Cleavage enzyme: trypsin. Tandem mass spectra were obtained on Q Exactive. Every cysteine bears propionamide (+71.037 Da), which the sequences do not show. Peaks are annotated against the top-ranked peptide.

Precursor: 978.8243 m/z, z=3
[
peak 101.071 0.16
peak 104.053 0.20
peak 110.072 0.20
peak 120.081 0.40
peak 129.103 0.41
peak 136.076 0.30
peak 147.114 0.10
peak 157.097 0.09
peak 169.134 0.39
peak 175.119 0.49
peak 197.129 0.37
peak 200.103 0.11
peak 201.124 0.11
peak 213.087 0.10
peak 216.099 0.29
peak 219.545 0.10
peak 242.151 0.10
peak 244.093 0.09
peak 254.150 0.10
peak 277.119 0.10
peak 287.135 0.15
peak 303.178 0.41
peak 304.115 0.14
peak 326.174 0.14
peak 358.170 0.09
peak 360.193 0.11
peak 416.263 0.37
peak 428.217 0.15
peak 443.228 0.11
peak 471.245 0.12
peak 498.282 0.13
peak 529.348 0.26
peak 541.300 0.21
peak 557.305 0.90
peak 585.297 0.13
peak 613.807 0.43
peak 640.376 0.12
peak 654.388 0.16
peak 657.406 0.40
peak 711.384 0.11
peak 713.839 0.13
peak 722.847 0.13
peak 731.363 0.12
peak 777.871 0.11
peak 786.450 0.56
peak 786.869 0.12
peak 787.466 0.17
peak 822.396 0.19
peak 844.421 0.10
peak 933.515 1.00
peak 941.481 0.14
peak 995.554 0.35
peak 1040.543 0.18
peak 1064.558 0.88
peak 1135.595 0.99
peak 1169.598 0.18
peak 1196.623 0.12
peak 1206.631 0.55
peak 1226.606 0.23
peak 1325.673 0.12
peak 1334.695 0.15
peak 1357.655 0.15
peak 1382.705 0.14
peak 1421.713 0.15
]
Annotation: y1+ +R at 175.119; y2+ +Q at 303.178; y3+ +L at 416.263; y4+ +L at 529.348; y5+ +Q at 657.406; y6+ +E at 786.450; y7+ +F at 933.515; y8+ +M at 1064.558; y9+ +A at 1135.595; y10+ +A at 1206.631; y11+ +Q at 1334.695; y12+ +S at 1421.713; b2+ +GV at 157.097; b3+ +P at 254.150; b11+ at 1196.623; b12+ +E at 1325.673; b13+ +G at 1382.705; y5-NH3+ at 640.376; a2+ at 129.103; int(VP-CO) at 169.134; int(VP) at 197.129; int(QA) at 200.103; int(SQ) at 216.099; int(QL) at 242.151; int(FE) at 277.119; int(SQA) at 287.135; int(SQAA) at 358.170; int(PVY) at 360.193; int(PVYTIH) at 711.384; imm Q at 101.071; imm M at 104.053; imm H at 110.072; imm F at 120.081; imm Y at 136.076
Possible identities:
* GVPVYTIHTEVEGMSQAAMFEQLLQR (99%)
Elemental formula: C129H204N34O40S2
Calculated monoisotopic mass: 2933.4415 Da
Matched intensity: 66%
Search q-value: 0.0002
Precursor neutral mass: 2933.451 Da